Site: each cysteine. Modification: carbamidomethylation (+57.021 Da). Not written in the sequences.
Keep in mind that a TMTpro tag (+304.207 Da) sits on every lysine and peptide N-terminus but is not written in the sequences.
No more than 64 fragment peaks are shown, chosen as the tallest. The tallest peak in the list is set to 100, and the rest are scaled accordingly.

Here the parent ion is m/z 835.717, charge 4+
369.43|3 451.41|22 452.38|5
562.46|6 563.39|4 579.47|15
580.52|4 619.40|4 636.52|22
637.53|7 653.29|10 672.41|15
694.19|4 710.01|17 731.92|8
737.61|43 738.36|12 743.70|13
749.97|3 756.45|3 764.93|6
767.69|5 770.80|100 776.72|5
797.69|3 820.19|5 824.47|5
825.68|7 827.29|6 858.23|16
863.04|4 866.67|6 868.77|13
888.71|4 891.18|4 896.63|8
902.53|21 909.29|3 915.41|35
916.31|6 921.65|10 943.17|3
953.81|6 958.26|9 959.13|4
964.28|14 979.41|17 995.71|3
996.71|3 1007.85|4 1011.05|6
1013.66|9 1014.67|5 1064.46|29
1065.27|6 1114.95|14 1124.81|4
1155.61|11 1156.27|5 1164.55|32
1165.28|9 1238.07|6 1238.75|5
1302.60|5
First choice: YIGSVEEAEKNQGLTVFETGQK (0.99)
PTMs: only the fixed ones | Monoisotopic mass: 3338.8180 Da | Share of listed intensity explained: 45% | Backbone bonds with an ion: 14 of 21 | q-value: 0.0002 | Protein's organism: Homo sapiens | Neutral mass: 3338.839 Da | Residues the ladder does not order: I2-V5, E6-K10
Fragment annotation: y4 2+ = 369.43, y1 = 451.41, y1 isotope = 452.38, y2-NH3 = 562.46, y2 = 579.47, y2 isotope = 580.52, y3 = 636.52, y3 isotope = 637.53, y4 = 737.61, y11 2+ = 756.45, b5 = 824.47, b10 2+ = 858.23, y5 = 866.67, b11 2+ = 915.41, y21 3+ = 958.26, b12 2+ = 979.41, y6-H2O = 995.71, b13 2+ = 1007.85, y6 = 1013.66, y6 isotope = 1014.67, b14 2+ = 1064.46, b15 2+ = 1114.95, b16 2+ = 1164.55

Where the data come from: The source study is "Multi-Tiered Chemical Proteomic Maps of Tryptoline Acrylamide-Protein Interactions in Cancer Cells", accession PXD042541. Taxonomy: Homo sapiens. Experimental condition: strain: Ramos; material: cells. Proteins were cut into peptides with trypsin. Frag. method: CID. MS2 resolution: low (0.5 m/z tolerance).